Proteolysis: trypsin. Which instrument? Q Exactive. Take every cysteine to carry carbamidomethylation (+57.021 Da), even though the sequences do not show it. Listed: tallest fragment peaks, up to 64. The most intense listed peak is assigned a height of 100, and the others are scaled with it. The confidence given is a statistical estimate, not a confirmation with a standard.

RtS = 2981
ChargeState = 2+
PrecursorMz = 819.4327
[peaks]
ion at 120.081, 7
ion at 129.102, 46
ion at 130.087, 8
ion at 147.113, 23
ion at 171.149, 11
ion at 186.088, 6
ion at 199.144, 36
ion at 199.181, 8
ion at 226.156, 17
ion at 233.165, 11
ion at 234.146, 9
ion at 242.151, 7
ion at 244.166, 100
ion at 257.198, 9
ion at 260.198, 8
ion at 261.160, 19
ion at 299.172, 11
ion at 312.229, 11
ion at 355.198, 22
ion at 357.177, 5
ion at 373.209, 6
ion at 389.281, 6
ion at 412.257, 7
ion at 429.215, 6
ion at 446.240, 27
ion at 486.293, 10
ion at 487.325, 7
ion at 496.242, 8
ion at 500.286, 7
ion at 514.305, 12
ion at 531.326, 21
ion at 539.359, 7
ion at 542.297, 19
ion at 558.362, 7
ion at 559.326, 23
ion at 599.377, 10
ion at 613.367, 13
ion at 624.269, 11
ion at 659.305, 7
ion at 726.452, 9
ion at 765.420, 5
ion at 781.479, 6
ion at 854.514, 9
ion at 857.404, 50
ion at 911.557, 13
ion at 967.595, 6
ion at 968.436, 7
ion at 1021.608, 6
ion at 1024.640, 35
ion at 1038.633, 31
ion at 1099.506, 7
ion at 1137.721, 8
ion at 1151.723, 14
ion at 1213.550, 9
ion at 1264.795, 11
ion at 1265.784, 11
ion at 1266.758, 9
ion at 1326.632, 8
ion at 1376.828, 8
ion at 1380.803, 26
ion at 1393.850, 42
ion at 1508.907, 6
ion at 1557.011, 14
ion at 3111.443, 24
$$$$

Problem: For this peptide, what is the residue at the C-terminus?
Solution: Lysine, K.

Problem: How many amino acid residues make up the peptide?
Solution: 14 amino acid residues.

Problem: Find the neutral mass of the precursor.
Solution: The m/z less the proton mass (1.00728), all multiplied by 2, is 1636.851 Da.

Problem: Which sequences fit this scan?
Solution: VVIINNQPTYFDSK, 99%

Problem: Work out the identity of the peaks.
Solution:
147.113 → y1
234.146 → y2
496.242 → y4
659.305 → y5
857.404 → y7
1099.506 → y9
1213.550 → y10
1326.632 → y11
199.144 → b2
312.229 → b3
539.359 → b5
129.102 → y1-18
130.087 → y1-17
968.436 → y8-17
171.149 → a2
624.269 → PTYFD internal
120.081 → imm F
Apparently also in the isolation window: KKNEILQLAILEPK [z=2] - y2 244.166, b2 257.198, y3 373.209, y4 486.293, b4 500.286, y5 599.377, b5 613.367, b6 726.452, b7 854.514, y8 911.557, b8 967.595, y9 1024.640, b9 1038.633, y10 1137.721, b10 1151.723, b11 1264.795, y12 1380.803, b12 1393.850, y13 1508.907